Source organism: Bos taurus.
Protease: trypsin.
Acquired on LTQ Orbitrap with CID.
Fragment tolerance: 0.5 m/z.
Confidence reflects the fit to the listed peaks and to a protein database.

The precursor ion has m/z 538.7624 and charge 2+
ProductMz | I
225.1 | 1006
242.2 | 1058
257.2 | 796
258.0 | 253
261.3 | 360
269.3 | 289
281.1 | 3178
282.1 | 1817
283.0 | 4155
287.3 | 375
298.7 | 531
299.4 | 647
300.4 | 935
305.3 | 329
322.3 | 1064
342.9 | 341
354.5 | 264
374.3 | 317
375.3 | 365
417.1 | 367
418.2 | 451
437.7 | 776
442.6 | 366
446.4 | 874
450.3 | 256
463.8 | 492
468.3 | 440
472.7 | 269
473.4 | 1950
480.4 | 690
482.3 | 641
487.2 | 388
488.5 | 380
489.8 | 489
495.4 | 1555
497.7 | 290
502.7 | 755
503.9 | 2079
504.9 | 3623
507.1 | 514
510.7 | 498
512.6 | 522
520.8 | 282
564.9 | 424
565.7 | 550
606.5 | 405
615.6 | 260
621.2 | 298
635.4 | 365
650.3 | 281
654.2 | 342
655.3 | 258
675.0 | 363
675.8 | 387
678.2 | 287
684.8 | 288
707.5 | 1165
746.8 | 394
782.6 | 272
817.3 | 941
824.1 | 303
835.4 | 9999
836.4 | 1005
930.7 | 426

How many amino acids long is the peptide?
10 residues.

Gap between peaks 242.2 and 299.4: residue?
Difference 57.2, in line with glycine (G) (residue mass 57.0).

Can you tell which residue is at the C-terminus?
Lysine, K.

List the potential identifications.
LQGATC[+57.0215]ANNK (0.99)

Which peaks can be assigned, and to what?
m/z 225.1: b2-NH3+
m/z 242.2: b2+
m/z 261.3: y2+
m/z 281.1: b3-H2O+
m/z 299.4: b3+
m/z 375.3: y3+
m/z 446.4: y4+
m/z 473.4: y9-H2O++
m/z 606.5: y5+
m/z 707.5: y6+
m/z 817.3: y8-H2O+
m/z 835.4: y8+
m/z 836.4: y8+ isotope

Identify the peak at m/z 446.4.
Peak m/z 446.4 -> y4+: the last 4 residues (ANNK), charge 1+.

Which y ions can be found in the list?
y2, y3, y4, y5, y6 and y8.

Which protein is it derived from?
Cytoplasmic dynein 1 heavy chain 1 (DYNC1H1, E1BDX8), residues 4590 to 4599.

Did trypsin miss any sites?
None.